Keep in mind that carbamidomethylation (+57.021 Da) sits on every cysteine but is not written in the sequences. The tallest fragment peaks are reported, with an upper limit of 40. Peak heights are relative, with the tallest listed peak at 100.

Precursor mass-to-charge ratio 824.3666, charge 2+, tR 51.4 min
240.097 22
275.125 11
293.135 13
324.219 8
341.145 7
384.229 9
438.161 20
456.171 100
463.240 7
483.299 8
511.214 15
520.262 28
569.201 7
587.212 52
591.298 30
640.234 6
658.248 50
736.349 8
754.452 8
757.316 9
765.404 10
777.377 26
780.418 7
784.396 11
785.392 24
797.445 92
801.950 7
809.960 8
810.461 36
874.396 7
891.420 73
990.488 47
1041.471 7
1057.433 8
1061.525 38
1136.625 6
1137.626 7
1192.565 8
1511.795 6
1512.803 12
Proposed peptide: [Gln->pyro-Glu]-QQTDMAVNWAGGLHH
Chance of being right: 99%
Mods: cyclisation to pyroglutamate on the N-terminus
Chemical formula: C71H102N22O22S
Theoretical neutral mass: 1646.7260 Da
Precursor error: -4.4 ppm
Explained intensity: 66%
Protein: Histone deacetylase 2 (HDAC2, Q92769)
Position in protein: 128-142
Taxon: Homo sapiens
Measured neutral mass: 1646.719 Da
Order not fixed by the main ion series: Q1-Q2, G12-L13
Peaks accounted for:
ion	m/z
b2	240.10
y2-H2O	275.13
y2	293.14
b3	341.15
b4-H2O	438.16
b4	456.17
y4	463.24
y5	520.26
b5-H2O	569.20
b5	587.21
y6	591.30
b6-H2O	640.23
b6	658.25
b7	757.32
y7	777.38
y8-NH3	874.40
y8	891.42
y9	990.49
b9	1057.43
y10	1061.53
y11	1192.57

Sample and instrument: Sample origin: Homo sapiens. Recorded for this sample: strain: BT-474; material: cultured breast cancer cells; extract: full proteome, hydrophilic strong anion exchange fractionation; fraction: 13. Fragmentation used: HCD.